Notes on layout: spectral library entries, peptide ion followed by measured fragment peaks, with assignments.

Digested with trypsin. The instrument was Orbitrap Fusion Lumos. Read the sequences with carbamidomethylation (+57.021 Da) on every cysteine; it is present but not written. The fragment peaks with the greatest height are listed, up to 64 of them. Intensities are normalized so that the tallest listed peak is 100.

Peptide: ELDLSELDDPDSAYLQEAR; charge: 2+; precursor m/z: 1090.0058
m/z 102.055 (I=1) a1
m/z 175.119 (I=5) y1
m/z 183.112 (I=2) LS-H2O internal
m/z 189.086 (I=1) SE-CO internal
m/z 197.128 (I=6)
m/z 199.071 (I=2) SE-H2O internal
m/z 201.123 (I=6) LS internal
m/z 213.087 (I=1) DP internal
m/z 215.139 (I=7) a2
m/z 217.082 (I=6) SE internal
m/z 225.123 (I=10) b2-H2O
m/z 229.117 (I=5) LD internal
m/z 243.133 (I=4) b2
m/z 246.155 (I=10) y2
m/z 298.138 (I=4) DLS-H2O internal
m/z 300.119 (I=1) PDS internal
m/z 312.155 (I=5)
m/z 316.149 (I=3) DLS internal
m/z 328.113 (I=3) DDP internal
m/z 330.165 (I=4) a3
m/z 340.150 (I=22) b3-H2O
m/z 344.143 (I=1) LDD internal
m/z 358.160 (I=17) b3
m/z 375.197 (I=5) y3
m/z 400.171 (I=1)
m/z 409.171 (I=2)
m/z 425.240 (I=3)
m/z 426.228 (I=1)
m/z 427.181 (I=7)
m/z 441.197 (I=2) LDDP internal
m/z 443.250 (I=3) a4
m/z 445.192 (I=5) DLSE internal
m/z 453.233 (I=3) b4-H2O
m/z 471.244 (I=3) b4
m/z 486.235 (I=1)
m/z 503.255 (I=9) y4
m/z 522.254 (I=3)
m/z 534.218 (I=2) PDSAY internal
m/z 540.266 (I=5) b5-H2O
m/z 556.222 (I=4)
m/z 558.277 (I=3) b5
m/z 560.217 (I=1)
m/z 574.232 (I=1)
m/z 616.340 (I=9) y5
m/z 647.301 (I=1) PDSAYL internal
m/z 651.298 (I=2)
m/z 669.309 (I=3) b6-H2O
m/z 687.317 (I=2) b6
m/z 779.403 (I=11) y6
m/z 850.440 (I=6) y7
m/z 937.471 (I=32) y8
m/z 1035.472 (I=1) y9-NH3
m/z 1052.497 (I=4) y9
m/z 1131.542 (I=1) y10-H2O
m/z 1132.527 (I=5) y10-NH3
m/z 1149.550 (I=100) y10
m/z 1247.544 (I=1) y11-NH3
m/z 1264.578 (I=19) y11
m/z 1361.583 (I=2) y12-H2O
m/z 1379.602 (I=23) y12
m/z 1492.688 (I=12) y13
m/z 1494.666 (I=1)
m/z 1621.727 (I=6) y14
m/z 1708.764 (I=8) y15
Chance of being right: 99%

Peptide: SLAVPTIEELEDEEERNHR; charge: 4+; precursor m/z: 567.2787
m/z 102.055 (I=7) imm. E
m/z 110.071 (I=3) imm. H
m/z 143.118 (I=9) AV-CO internal
m/z 171.112 (I=9) AV internal
m/z 173.128 (I=51) a2
m/z 175.118 (I=17) y1
m/z 181.097 (I=7) PT-H2O internal
m/z 183.149 (I=10)
m/z 187.144 (I=4) TI-CO internal
m/z 197.128 (I=3) VP internal
m/z 199.107 (I=9) PT internal
m/z 201.123 (I=23) b2
m/z 211.144 (I=11)
m/z 215.138 (I=6) TI internal
m/z 243.134 (I=4) IE internal
m/z 259.091 (I=3) EE internal
m/z 272.160 (I=37) b3
m/z 291.667 (I=3) y4++
m/z 294.181 (I=5)
m/z 324.227 (I=9)
m/z 343.233 (I=8) a4
m/z 371.228 (I=18) b4
m/z 406.226 (I=3)
m/z 408.190 (I=8)
m/z 420.706 (I=3) y6++
m/z 423.296 (I=5)
m/z 441.234 (I=7) PTIE internal
m/z 479.223 (I=5)
m/z 528.252 (I=5)
m/z 551.325 (I=3)
m/z 569.328 (I=4) b6
m/z 570.274 (I=5) PTIEE internal
m/z 583.335 (I=2)
m/z 599.289 (I=9)
m/z 632.630 (I=13) y15+++
m/z 711.362 (I=8) y5
m/z 712.371 (I=10)
m/z 719.320 (I=6) y11-H2O++
m/z 774.836 (I=2)
m/z 775.328 (I=3)
m/z 811.445 (I=12)
m/z 831.871 (I=2)
m/z 840.385 (I=4) y13-H2O++
m/z 840.876 (I=2) y13-NH3++
m/z 891.896 (I=3)
m/z 924.524 (I=13)
m/z 951.434 (I=6) y7-H2O
m/z 969.449 (I=30) y7
m/z 1036.549 (I=5)
m/z 1084.471 (I=24) y8
m/z 1195.498 (I=12) y9-H2O
m/z 1213.515 (I=53) y9
m/z 1309.565 (I=5) y10-NH3
m/z 1326.596 (I=59) y10
m/z 1438.624 (I=15) y11-NH3
m/z 1455.643 (I=69) y11
m/z 1566.670 (I=37) y12-H2O
m/z 1584.684 (I=100) y12
m/z 1697.765 (I=54) y13
m/z 1780.807 (I=5) y14-H2O
m/z 1798.813 (I=51) y14
m/z 1808.802 (I=11)
m/z 1895.875 (I=45) y15
m/z 1897.877 (I=11)
Chance of being right: 99%

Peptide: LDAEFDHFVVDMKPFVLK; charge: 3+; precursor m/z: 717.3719
m/z 102.055 (I=5) imm. E
m/z 110.071 (I=21) imm. H
m/z 120.080 (I=28) imm. F
m/z 129.102 (I=69) y1-H2O
m/z 130.086 (I=17) y1-NH3
m/z 136.076 (I=9)
m/z 147.112 (I=21) y1
m/z 152.540 (I=6)
m/z 157.132 (I=8)
m/z 159.076 (I=8)
m/z 175.118 (I=12)
m/z 183.113 (I=31)
m/z 186.936 (I=7)
m/z 201.087 (I=7) AE internal
m/z 201.123 (I=33) a2
m/z 217.134 (I=22) PF-CO internal
m/z 229.118 (I=73) b2
m/z 245.129 (I=39) PF internal
m/z 253.094 (I=14) DH internal
m/z 260.197 (I=20) y2
m/z 300.155 (I=20) b3
m/z 316.115 (I=14) DAE internal
m/z 344.194 (I=45) PFV internal
m/z 359.269 (I=11) y3
m/z 374.031 (I=7)
m/z 400.162 (I=19) FDH internal
m/z 442.206 (I=8)
m/z 444.224 (I=10)
m/z 445.199 (I=8)
m/z 457.282 (I=22) PFVL internal
m/z 462.097 (I=8)
m/z 600.241 (I=15)
m/z 603.384 (I=100) y5
m/z 614.325 (I=13)
m/z 646.294 (I=9)
m/z 670.365 (I=16)
m/z 708.854 (I=8)
m/z 730.411 (I=18) y12++
m/z 731.484 (I=15) y6
m/z 745.365 (I=12)
m/z 747.314 (I=16)
m/z 817.439 (I=16)
m/z 818.430 (I=10)
m/z 828.347 (I=10) b7
m/z 846.380 (I=13)
m/z 861.959 (I=20)
m/z 862.325 (I=12)
m/z 862.510 (I=18) y7
m/z 926.483 (I=13)
m/z 946.461 (I=11)
m/z 961.407 (I=16)
m/z 961.993 (I=18)
m/z 975.413 (I=15) b8
m/z 977.542 (I=28) y8
m/z 1030.531 (I=11)
m/z 1051.510 (I=11)
m/z 1060.472 (I=26)
m/z 1074.480 (I=14) b9
m/z 1076.609 (I=44) y9
m/z 1175.708 (I=18) y10
m/z 1176.692 (I=15)
m/z 1288.559 (I=11) b11
m/z 1322.759 (I=25) y11
m/z 2037.004 (I=75) y17
Chance of being right: 99%